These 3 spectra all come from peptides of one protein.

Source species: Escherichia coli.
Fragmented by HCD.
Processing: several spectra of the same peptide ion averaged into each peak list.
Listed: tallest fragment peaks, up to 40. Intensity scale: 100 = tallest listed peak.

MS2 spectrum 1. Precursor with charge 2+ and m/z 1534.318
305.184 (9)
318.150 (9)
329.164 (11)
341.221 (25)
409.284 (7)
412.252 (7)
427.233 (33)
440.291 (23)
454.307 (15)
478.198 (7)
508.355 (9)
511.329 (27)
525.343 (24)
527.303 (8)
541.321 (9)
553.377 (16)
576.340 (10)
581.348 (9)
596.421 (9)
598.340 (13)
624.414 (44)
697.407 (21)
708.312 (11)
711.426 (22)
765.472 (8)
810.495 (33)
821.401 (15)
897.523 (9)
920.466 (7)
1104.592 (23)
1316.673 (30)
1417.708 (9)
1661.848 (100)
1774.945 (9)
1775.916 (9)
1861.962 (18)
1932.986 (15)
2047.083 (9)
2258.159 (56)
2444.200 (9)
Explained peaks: 341.22 = b4; 440.29 = b5; 553.38 = b6; 596.42 = a7; 624.41 = b7; 708.31 = y6; 810.50 = b8; 821.40 = y7; 920.47 = y8; 1104.59 = y10; 1316.67 = y12; 1417.71 = y13; 1661.85 = y15; 1774.95 = y16; 1861.96 = y17; 1932.99 = y18; 2258.16 = y21
Ranking: {"AVLGVLAWPDIASLPFTPDLAVLC(cam)TNASR": 0.99}

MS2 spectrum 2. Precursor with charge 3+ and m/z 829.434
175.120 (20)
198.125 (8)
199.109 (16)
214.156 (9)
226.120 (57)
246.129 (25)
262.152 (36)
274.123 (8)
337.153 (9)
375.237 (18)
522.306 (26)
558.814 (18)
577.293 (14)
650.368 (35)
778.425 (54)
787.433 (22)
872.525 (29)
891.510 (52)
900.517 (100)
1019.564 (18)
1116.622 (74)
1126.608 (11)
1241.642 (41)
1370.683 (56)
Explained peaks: 175.12 = y1; 198.13 = internal-PQ-CO; 226.12 = internal-PQ; 246.13 = a2; 262.15 = y2; 274.12 = b2; 375.24 = y3; 522.31 = y4; 558.81 = y9(2+); 577.29 = b4; 650.37 = y5; 778.43 = y6; 787.43 = b6; 872.53 = a7; 891.51 = y7; 900.52 = b7; 1019.56 = y8; 1116.62 = y9; 1126.61 = b9; 1241.64 = b10; 1370.68 = b11
Ranking: {"C(cam)LFRPILPEDEPQLQQFISR": 0.99}

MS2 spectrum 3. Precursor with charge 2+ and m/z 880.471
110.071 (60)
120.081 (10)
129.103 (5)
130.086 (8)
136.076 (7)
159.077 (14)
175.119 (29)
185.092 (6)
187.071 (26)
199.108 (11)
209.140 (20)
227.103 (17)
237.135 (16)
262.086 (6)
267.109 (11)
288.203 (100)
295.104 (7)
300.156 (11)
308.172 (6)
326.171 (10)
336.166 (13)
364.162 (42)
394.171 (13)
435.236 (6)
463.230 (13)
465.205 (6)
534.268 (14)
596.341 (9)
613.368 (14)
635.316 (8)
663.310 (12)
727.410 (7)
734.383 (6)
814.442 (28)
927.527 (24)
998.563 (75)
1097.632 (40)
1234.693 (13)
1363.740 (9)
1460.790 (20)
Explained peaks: 110.07 = imm H; 159.08 = a2; 175.12 = y1; 187.07 = b2; 199.11 = internal-PE-CO; 209.14 = internal-HV-CO; 227.10 = internal-PE; 237.14 = internal-HV; 267.11 = internal-EH; 288.20 = y2; 300.16 = b3; 308.17 = internal-HVA; 326.17 = internal-PLD; 364.16 = internal-PEH; 463.23 = internal-PEHV; 534.27 = internal-PEHVA; 596.34 = y5-NH3; 613.37 = y5; 635.32 = a6; 663.31 = b6; 727.41 = y6; 814.44 = y7; 927.53 = y8; 998.56 = y9; 1097.63 = y10; 1234.69 = y11; 1363.74 = y12; 1460.79 = y13
Ranking: {"DALPEHVAISNPLDLR": 0.99}

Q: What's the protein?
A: Peptidyl-lysine N-acetyltransferase PatZ (patZ, P76594).

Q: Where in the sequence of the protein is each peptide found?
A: AVLGVLAWPDIASLPFTPDLAVLCTNASR (53-81), DALPEHVAISNPLDLR (328-343), CLFRPILPEDEPQLQQFISR (726-745).

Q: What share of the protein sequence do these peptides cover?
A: The peptides cover 65 of the 886 residues, i.e. 7%.